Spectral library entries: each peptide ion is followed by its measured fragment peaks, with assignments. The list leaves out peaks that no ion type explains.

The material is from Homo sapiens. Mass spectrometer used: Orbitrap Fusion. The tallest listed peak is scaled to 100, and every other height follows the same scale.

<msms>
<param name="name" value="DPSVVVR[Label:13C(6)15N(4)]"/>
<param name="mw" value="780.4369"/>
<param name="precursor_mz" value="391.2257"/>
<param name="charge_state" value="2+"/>
<mzs>569.364 551.353 482.332 383.264 333.712 300.119 286.176 284.196 282.109 213.087 195.076 185.127 185.092</mzs>
<intensities>100 9 36 62 10 7 8 18 20 12 11 38 45</intensities>
<assignment>"y5" "y5-H2O" "y4" "y3" "y6^2" "b3" "SVV internal" "y2" "b3-H2O" "b2" "b2-H2O" "y1" "a2"</assignment>
</msms>
Certainty: 0.99

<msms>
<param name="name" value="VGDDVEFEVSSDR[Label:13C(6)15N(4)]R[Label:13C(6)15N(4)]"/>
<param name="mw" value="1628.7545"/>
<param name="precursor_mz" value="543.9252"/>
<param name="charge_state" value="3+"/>
<mzs>1015.505 765.849 756.842 739.397 737.339 679.826 670.820 622.310 572.778 563.770 535.278 508.257 505.231 459.172 434.724 387.151 370.201 359.156 351.236 333.224 288.082 277.118 272.124 249.124 215.103 187.107 185.127 176.122 157.097 129.102 120.080</mzs>
<intensities>2 100 7 3 28 27 2 33 14 4 2 14 2 2 2 5 3 2 23 4 6 3 3 2 2 3 8 4 9 11 4</intensities>
<assignment>"y8" "y13^2" "y13-H2O^2" "y6" "y12^2" "y11^2" "y11-H2O^2" "y10^2" "y9^2" "y9-H2O^2" "y4-H2O" "y8^2" "VEFE internal" "DDVE internal" "y7^2" "b4" "y6^2" "a4" "y2" "y2-H2O" "GDD internal" "EF internal" "b3" "EF-CO internal" "DV internal" "VS internal" "y1" "y2^2" "b2" "a2" "Imm-F"</assignment>
</msms>
Certainty: 0.99

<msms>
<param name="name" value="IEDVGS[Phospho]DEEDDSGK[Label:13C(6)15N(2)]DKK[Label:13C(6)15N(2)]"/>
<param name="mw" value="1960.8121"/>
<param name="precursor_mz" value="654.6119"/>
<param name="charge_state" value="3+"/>
<mzs>1407.617 1166.548 1148.538 1037.505 1019.492 924.869 915.866 908.465 875.882 860.351 811.362 793.437 753.847 704.314 678.411 675.804 641.291 591.381 583.779 574.768 398.248 358.161 339.709 283.222 245.077 243.134 215.139 215.102 187.108 155.127 137.116</mzs>
<intensities>12 7 5 11 5 6 7 15 34 11 91 15 40 100 23 12 6 7 5 6 8 45 4 29 12 59 95 9 29 9 11</intensities>
<assignment>"y13-H3PO4" "y10" "y10-H2O" "y9" "y9-H2O" "y16^2" "y16-H2O^2" "y8" "y16-H3PO4^2" "y15^2" "y15-H3PO4^2" "y7" "y14-H3PO4^2" "y13-H3PO4^2" "y6" "y12-H3PO4^2" "y11^2" "y5" "y10^2" "y10-H2O^2" "y3" "b3" "y6^2" "y2" "ED internal" "b2" "a2" "DV internal" "DV-CO internal" "y1" "y1-H2O"</assignment>
</msms>
Certainty: 0.99